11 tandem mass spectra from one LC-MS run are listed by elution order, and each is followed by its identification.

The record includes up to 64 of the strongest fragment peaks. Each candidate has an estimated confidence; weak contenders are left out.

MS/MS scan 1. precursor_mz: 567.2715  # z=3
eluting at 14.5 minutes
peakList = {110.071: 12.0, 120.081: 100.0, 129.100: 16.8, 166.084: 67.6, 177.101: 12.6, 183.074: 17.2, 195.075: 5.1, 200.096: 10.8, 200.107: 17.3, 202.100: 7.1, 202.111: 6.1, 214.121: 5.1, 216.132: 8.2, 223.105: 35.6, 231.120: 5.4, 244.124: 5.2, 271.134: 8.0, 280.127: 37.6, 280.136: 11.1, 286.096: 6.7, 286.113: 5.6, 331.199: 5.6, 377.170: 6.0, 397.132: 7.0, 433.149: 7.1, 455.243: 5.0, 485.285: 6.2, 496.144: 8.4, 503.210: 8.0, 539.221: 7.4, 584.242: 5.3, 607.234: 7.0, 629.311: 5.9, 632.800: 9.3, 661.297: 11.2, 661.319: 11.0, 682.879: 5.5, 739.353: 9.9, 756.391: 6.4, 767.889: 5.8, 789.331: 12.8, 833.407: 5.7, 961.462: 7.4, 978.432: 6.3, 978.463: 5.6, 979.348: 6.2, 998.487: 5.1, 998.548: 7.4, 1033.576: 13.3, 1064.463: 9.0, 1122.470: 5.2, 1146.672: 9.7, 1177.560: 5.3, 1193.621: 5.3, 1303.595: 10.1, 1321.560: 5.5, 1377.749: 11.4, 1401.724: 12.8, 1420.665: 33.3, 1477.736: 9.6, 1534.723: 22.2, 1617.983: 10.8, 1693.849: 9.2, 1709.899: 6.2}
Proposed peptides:
1. AQSESAQSKM[+15.9949]LSGVGGF - 99%
Chemical formula: C70H114N20O27S; Residues the ladder does not order: A1-Q2, S3-S5, A6-Q7, K9-M10
Ion assignments:
ion	m/z
imm. F	120.081
y1+	166.084
b2-NH3+	183.074
b2+	200.107
internal-GVG	214.121
internal-SK	216.132
y2+	223.105
internal-SGV	244.124
internal-GVGG	271.134
y3+	280.127
b5+	503.210
b12++	632.800
b13++	661.297
b15++	739.353
b16++	767.889
b8+	789.331
y10+	998.487
b10+	1064.463
b11+	1177.560
b13-H2O+	1303.595
b13+	1321.560
b14+	1420.665
b15+	1477.736
b16+	1534.723

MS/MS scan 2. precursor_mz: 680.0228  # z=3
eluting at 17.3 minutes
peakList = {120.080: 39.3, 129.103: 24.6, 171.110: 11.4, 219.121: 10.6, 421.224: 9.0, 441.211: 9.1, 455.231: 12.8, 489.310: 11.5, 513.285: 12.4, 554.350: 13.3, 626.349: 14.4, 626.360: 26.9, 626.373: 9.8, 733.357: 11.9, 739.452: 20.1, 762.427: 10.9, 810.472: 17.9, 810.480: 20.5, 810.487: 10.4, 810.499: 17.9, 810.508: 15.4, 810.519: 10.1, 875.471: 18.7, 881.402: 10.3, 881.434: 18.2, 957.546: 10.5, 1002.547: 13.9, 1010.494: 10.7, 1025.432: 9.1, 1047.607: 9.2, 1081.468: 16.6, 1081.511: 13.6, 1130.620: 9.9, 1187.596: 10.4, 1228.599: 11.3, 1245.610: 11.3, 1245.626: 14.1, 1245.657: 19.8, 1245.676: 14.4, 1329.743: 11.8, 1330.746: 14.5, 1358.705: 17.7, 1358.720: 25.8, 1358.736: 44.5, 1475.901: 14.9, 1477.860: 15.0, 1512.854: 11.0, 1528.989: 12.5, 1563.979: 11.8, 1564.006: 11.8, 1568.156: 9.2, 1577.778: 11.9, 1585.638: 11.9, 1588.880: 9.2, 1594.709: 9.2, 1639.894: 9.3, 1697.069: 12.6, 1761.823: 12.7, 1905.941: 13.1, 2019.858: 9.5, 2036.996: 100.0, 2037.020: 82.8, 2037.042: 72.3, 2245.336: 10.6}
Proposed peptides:
1. TPRGTLLAFAEARKMSSSD - 90%
Chemical formula: C86H144N26O29S; Residues the ladder does not order: T1-T5, A12-K14, M15-D19
Ion assignments:
ion	m/z
imm. F	120.080
a2+	171.110
y8++	441.211
b5+	513.285
b6+	626.360
b7+	739.452
b8+	810.480
y8+	881.402
b9+	957.546
y9+	1010.494
y10+	1081.511
y11+	1228.599
b14+	1512.854

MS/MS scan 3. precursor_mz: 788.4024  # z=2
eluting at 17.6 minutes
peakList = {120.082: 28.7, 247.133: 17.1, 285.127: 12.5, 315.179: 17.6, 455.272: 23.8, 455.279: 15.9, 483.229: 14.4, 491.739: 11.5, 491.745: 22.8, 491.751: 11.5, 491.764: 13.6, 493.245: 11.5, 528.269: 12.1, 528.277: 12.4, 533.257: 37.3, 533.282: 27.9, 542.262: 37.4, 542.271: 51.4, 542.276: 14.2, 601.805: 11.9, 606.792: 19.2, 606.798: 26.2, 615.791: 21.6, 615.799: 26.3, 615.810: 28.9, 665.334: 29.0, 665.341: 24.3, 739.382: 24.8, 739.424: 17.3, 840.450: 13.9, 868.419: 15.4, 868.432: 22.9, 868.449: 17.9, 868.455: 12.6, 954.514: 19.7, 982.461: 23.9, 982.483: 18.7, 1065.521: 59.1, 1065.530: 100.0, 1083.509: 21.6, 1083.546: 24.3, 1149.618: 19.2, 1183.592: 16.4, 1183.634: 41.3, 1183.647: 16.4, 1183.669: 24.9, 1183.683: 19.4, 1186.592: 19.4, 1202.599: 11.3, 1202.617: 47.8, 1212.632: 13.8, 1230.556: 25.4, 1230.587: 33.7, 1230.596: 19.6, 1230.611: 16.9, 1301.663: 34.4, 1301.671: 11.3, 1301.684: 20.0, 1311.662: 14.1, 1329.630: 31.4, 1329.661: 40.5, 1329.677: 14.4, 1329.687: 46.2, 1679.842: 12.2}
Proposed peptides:
1. NAIRHFENTFVVE - 99%
Chemical formula: C71H106N20O21; Residues the ladder does not order: N1-R4, H5-F6, V12-E13
Ion assignments:
ion	m/z
imm. F	120.082
y2+	247.133
b4+	455.272
b8-NH3++	483.229
b8++	491.745
b9-H2O++	533.257
b9++	542.271
b10-H2O++	606.798
b10++	615.799
b11++	665.341
b6+	739.382
a7+	840.450
b7+	868.449
b8+	982.483
b9-H2O+	1065.521
b9+	1083.546
a10+	1202.599
b10+	1230.596
a11+	1301.671
b11-H2O+	1311.662
b11+	1329.677

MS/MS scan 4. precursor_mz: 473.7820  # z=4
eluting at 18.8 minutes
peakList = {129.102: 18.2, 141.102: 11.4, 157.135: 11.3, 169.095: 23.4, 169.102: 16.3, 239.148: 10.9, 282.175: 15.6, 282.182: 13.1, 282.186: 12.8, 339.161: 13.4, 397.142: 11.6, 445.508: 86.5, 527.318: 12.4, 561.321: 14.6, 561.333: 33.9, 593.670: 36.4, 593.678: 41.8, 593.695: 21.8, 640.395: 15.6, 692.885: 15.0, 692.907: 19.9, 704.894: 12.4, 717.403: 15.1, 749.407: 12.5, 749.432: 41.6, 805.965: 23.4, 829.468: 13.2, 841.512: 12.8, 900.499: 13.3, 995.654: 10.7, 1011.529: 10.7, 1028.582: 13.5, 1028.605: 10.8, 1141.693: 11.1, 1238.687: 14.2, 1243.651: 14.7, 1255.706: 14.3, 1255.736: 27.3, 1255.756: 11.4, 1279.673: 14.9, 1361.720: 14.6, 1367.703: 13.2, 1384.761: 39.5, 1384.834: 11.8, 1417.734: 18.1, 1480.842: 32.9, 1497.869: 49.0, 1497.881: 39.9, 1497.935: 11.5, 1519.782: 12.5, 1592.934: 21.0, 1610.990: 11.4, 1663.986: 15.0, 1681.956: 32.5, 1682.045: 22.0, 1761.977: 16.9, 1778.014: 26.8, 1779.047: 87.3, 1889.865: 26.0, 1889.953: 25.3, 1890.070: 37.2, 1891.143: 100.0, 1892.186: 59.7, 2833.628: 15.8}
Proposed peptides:
1. LPALLENLKLRKQNNGA - 99%
Chemical formula: C83H146N26O24; Residues the ladder does not order: L10-A17
Ion assignments:
ion	m/z
b3+	282.182
y16++++	445.508
y15+++	561.333
y16+++	593.678
y12++	692.885
y13++	749.432
y14++	805.965
y15++	841.512
y8+	900.499
y9-NH3+	1011.529
y9+	1028.605
y10+	1141.693
y11-NH3+	1238.687
y11+	1255.736
y12-NH3+	1367.703
y12+	1384.761
y13-NH3+	1480.842
y13+	1497.869
y14-H2O+	1592.934
y14+	1610.990
y15-H2O+	1663.986
y15+	1681.956
y16-NH3+	1761.977
y16+	1779.047

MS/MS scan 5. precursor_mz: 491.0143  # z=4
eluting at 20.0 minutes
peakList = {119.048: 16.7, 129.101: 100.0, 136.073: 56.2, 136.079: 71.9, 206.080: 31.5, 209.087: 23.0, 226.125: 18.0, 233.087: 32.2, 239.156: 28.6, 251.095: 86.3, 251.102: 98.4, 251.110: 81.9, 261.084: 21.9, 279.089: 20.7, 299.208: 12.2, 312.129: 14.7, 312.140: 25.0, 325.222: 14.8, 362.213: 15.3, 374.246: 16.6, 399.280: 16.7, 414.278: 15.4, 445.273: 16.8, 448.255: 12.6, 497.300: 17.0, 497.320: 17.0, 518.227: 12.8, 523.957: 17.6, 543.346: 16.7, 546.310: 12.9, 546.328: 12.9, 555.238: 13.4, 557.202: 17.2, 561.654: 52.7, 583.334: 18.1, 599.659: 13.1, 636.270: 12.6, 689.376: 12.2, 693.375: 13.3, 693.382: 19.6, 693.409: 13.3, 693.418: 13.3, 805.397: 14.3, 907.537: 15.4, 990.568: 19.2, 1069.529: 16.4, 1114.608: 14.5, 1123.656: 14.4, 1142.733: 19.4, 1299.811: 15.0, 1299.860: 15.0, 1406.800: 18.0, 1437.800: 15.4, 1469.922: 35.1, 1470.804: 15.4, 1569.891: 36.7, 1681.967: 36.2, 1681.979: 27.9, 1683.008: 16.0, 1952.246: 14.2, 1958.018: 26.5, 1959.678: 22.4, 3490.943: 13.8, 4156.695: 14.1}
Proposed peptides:
1. DYLYNKETKLFTAKLN - 90%
Chemical formula: C91H141N21O27; Residues the ladder does not order: D1-Y2, N5-L10, K14-N16
Ion assignments:
ion	m/z
imm. Y	136.073
a2+	251.102
b2-H2O+	261.084
b2+	279.089
internal-LFT	362.213
y3+	374.246
internal-TAKL	414.278
y4+	445.273
internal-FTAK	448.255
y13+++	523.957
y5+	546.328
b4+	555.238
y14+++	561.654
y6+	693.382
y12+	1406.800
y13+	1569.891
y14+	1683.008

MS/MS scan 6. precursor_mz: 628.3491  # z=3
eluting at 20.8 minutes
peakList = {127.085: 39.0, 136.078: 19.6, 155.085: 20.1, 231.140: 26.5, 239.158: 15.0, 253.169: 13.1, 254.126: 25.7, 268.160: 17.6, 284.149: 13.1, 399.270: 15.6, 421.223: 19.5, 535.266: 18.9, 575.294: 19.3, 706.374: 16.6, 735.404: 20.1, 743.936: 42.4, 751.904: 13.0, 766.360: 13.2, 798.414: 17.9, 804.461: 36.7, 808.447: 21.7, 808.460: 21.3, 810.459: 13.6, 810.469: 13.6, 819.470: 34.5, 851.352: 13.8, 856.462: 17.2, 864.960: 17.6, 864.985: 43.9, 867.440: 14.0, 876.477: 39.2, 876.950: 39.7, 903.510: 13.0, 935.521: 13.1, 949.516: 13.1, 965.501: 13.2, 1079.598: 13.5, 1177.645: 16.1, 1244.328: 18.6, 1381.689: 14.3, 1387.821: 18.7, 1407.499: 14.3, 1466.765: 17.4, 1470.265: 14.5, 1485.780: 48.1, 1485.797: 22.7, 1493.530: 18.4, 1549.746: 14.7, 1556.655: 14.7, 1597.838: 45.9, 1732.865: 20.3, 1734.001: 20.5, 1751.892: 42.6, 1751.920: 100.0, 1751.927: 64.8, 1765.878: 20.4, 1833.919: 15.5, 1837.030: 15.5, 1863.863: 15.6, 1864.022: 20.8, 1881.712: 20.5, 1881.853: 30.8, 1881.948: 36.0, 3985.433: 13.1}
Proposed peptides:
1. GPLELNREAVLRTSTNL - 99%
Chemical formula: C80H139N25O27; Residues the ladder does not order: G1-P2, L5-A9, L11-R12, T13-T15
Ion assignments:
ion	m/z
a2+	127.085
b2+	155.085
b3+	268.160
y5+	535.266
y13-NH3++	735.404
y13++	743.936
y7+	804.461
y14++	808.447
b15-H2O++	810.459
b15++	819.470
y15-NH3++	856.462
y15++	864.985
b16-H2O++	867.440
b16++	876.477
y8+	903.510
b10+	1079.598
y14-H2O+	1597.838
b16+	1751.927

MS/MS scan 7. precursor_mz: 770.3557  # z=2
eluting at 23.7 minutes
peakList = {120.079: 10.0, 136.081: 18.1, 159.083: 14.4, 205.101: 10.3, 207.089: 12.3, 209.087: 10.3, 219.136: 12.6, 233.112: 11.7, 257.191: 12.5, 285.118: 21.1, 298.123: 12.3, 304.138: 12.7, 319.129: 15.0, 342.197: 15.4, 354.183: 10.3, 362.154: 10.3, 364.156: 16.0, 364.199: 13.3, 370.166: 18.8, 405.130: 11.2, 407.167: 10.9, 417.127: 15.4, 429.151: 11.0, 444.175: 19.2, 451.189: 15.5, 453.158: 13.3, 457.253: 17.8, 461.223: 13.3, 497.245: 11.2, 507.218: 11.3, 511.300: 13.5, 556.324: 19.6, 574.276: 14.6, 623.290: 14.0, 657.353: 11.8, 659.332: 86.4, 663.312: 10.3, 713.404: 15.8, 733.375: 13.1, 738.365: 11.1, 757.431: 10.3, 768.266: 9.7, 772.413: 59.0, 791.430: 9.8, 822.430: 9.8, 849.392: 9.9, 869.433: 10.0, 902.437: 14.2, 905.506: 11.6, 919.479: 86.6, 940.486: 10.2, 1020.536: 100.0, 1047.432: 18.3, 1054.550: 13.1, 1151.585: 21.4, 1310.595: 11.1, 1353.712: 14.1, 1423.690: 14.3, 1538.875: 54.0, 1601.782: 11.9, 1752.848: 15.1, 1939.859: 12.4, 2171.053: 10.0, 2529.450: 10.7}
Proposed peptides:
1. GESDMTFICVARNP - 99%
Chemical formula: C64H102N18O22S2; Residues the ladder does not order: G1-D4, A11-R12, N13-P14
Ion assignments:
ion	m/z
imm. F	120.079
y4+	457.253
y5+	556.324
y6+	659.332
y7+	772.413
y8+	919.479
y9+	1020.536
y10+	1151.585
b12+	1310.595

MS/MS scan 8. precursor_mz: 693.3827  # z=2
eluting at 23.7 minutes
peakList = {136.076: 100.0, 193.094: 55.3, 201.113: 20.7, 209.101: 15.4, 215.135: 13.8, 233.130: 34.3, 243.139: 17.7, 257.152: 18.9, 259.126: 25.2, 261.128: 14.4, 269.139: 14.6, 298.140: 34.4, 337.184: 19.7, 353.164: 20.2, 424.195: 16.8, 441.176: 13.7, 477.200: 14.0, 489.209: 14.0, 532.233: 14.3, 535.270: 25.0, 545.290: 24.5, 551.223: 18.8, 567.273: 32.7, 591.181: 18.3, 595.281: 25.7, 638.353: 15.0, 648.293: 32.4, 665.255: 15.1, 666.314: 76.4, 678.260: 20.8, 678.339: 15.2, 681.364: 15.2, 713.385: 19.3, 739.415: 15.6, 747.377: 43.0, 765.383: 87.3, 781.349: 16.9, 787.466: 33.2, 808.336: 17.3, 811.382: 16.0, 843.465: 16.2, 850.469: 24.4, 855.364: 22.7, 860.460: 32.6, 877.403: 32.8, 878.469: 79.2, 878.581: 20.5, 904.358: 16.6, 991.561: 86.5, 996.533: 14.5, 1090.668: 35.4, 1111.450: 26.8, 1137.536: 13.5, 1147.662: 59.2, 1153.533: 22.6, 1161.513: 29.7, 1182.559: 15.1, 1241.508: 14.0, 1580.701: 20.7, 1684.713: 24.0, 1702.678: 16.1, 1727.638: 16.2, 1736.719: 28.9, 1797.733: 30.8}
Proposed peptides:
1. ELTNHAVLLVGYG - 99%
Chemical formula: C63H100N16O19; Residues the ladder does not order: E1-L2, T3-H5, Y12-G13
Ion assignments:
ion	m/z
imm. Y	136.076
a2+	215.135
b2+	243.139
internal-TNHA	424.195
b5+	595.281
b6-H2O+	648.293
b6+	666.314
b7-H2O+	747.377
b7+	765.383
a8+	850.469
b8-H2O+	860.460
b8+	878.469
b9+	991.561
b10+	1090.668
b11+	1147.662

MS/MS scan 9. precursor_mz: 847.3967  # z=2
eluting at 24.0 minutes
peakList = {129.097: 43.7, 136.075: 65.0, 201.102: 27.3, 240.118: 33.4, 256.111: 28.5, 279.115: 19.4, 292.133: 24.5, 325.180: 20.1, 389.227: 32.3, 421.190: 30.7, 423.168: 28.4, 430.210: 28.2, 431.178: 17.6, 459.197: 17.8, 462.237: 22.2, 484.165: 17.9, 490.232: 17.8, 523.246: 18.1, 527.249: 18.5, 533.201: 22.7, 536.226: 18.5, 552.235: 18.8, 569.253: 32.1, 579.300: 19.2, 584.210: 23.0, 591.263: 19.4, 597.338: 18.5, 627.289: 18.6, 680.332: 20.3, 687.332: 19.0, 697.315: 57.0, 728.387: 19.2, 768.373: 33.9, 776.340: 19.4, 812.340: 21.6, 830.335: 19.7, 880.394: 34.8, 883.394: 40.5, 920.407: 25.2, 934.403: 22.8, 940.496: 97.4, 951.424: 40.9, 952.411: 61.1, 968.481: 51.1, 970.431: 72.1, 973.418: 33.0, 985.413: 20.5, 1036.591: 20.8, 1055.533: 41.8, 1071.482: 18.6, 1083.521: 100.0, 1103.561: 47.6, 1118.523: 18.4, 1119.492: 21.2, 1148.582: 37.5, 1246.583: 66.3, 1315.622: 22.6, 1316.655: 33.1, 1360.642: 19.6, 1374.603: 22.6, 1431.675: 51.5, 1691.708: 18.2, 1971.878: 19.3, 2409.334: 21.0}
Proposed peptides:
1. DPGEREAGASLYQGLM - 90%
Chemical formula: C71H112N20O26S; Residues the ladder does not order: D1-G8, L15-M16
Ion assignments:
ion	m/z
imm. Y	136.075
y4-H2O+	430.210
internal-LYQG	462.237
b8+	812.340
b9+	883.394
b10-H2O+	952.411
b10+	970.431
a11+	1055.533
b11+	1083.521
b12+	1246.583
b13+	1374.603
b14+	1431.675

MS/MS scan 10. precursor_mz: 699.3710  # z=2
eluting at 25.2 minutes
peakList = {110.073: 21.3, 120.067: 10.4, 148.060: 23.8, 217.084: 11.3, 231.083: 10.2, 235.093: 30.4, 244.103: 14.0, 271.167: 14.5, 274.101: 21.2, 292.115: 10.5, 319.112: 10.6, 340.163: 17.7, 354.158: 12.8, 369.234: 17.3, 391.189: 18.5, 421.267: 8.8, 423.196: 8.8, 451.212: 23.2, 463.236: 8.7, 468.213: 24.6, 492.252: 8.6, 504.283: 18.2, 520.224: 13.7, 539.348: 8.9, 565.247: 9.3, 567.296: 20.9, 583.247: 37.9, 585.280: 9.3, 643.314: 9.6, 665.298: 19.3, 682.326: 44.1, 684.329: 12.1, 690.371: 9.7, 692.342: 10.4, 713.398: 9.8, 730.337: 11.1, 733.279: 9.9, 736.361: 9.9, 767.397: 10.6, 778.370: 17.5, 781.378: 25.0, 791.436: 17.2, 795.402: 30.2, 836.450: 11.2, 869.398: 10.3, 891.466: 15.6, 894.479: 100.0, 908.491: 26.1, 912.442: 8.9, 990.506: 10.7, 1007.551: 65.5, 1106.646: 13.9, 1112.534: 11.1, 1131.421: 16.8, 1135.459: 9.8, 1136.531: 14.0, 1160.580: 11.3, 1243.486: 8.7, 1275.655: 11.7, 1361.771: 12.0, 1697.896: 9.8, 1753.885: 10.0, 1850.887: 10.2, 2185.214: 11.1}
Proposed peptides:
1. VPGNAGADVLLVGSE - 99%
Chemical formula: C60H100N16O22; Residues the ladder does not order: V1-A7
Ion assignments:
ion	m/z
y1+	148.060
y2-H2O+	217.084
y2+	235.093
y3-H2O+	274.101
y3+	292.115
internal-PGNA	340.163
y4+	391.189
y5+	504.283
b7+	567.296
b8-NH3+	665.298
b8+	682.326
precursor-H2O++	690.371
b9+	781.378
b10+	894.479
b11-NH3+	990.506
b11+	1007.551
b12+	1106.646

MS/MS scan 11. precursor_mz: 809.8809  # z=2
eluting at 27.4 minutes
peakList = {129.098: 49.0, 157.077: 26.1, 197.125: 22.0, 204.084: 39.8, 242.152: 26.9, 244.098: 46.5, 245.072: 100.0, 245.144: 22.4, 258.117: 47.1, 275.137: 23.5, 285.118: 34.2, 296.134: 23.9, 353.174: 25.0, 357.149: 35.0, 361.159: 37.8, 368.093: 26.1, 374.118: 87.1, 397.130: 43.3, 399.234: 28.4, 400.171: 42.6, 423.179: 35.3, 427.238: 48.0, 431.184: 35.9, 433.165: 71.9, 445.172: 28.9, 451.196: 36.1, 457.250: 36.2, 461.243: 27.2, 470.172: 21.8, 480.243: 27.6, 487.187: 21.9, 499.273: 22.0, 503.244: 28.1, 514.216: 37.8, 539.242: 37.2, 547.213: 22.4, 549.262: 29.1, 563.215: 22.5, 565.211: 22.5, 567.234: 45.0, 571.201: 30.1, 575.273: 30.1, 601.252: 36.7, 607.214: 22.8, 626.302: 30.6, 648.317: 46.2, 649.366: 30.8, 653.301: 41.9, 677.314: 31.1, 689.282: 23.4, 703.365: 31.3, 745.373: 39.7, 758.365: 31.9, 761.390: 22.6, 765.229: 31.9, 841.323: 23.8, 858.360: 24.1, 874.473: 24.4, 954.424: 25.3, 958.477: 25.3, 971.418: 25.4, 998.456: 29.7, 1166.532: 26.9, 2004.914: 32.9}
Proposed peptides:
1. DEEINEGALVNTSDL - 99%
Chemical formula: C66H107N17O30; Residues the ladder does not order: D1-E2, E6-A8, N11-L15
Ion assignments:
ion	m/z
internal-GAL	242.152
b2+	245.072
b3+	374.118
b4+	487.187
y5+	549.262
b5+	601.252
y6+	648.317
y7+	761.390
b8-NH3+	841.323
b8+	858.360
b9-NH3+	954.424
b9+	971.418
b11-H2O+	1166.532

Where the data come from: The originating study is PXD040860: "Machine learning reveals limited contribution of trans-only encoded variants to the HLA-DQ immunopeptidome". The sample derives from Homo sapiens. Conditions of this sample: run type: fraction series; strain: IHW09013; material: HLA-homozygous B lymphoblastoid cells; medium: RPMI with 15% fetal bovine serum and sodium pyruvate; extract: HLA-DQ-bound peptides (SPVL3 antibody affinity eluate); fraction: RP-HPLC fraction 22. No protease digestion was performed before the peptides were measured. Spectra were acquired on TripleTOF 5600.